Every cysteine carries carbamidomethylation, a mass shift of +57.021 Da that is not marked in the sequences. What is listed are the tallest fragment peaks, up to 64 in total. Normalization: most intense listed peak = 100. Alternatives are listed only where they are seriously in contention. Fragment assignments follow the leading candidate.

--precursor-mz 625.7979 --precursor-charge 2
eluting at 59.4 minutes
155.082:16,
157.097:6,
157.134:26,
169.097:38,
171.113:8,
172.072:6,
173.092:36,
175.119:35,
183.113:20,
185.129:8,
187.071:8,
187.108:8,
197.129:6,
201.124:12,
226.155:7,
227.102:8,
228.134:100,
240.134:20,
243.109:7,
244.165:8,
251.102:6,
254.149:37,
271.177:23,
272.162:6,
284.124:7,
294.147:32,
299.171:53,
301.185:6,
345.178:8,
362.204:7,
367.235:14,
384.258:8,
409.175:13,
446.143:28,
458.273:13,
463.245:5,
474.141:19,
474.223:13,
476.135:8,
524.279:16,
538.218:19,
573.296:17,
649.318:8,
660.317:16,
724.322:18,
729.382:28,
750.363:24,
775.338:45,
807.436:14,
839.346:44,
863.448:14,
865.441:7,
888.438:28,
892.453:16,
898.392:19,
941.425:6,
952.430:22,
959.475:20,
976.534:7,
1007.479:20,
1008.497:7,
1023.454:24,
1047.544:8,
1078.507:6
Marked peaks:
* 228.13 = b3
* 271.18 = a4
* 294.15 = y2
* 299.17 = b4
* 345.18 = y3-64
* 409.18 = y3
* 474.22 = y4-64
* 538.22 = y4
* 660.32 = y6-64
* 724.32 = y6
* 839.35 = y7
* 952.43 = y8
* 1023.45 = y9
Best hit: AGVAIDSVEDM[Oxidation]K
Est. probability: 0.99
Monoisotopic mass: 1249.5860 Da
Precursor error: -3.8 ppm
Explained intensity: 34%
Backbone bonds with an ion: 7 of 11
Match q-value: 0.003
Organism: Ruegeria pomeroyi
Measured neutral mass: 1249.581 Da
Residues the ladder does not order: A1-V3, S7-V8, M11-K12

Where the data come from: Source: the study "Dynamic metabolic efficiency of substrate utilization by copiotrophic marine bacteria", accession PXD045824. Species in the dataset: Alteromonas macleodii and Ruegeria pomeroyi DSS-3. Sample conditions: strain: DSS-3; material: cells; medium: acetate. Digestion protease: trypsin. The experiment used Orbitrap Fusion as its mass spectrometer.